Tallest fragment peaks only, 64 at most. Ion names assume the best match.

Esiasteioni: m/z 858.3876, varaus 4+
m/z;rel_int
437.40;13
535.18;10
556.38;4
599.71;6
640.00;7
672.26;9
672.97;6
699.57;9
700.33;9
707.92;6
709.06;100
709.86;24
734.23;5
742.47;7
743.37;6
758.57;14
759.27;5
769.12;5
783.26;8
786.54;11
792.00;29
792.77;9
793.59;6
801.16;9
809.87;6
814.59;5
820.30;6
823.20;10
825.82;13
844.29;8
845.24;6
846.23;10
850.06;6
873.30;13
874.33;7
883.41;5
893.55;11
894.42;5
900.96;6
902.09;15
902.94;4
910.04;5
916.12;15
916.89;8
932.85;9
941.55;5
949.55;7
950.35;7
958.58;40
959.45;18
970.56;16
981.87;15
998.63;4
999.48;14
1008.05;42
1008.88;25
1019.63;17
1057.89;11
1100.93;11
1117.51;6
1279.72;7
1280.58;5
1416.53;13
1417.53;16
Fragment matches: no assignments
Plausible peptides: no peptide assigned
Measured neutral mass: 3429.521 Da

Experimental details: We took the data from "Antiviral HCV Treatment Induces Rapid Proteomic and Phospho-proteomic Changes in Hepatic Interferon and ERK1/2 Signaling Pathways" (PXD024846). The biological material was derived from Homo sapiens. Sample details: material: liver biopsy; clinical group: chronic hepatitis C virus infection; treatment: before and after direct-acting antiviral therapy mixed in TMT plex. Instrument used: Orbitrap Fusion. Fragment tolerance: 0.5 m/z.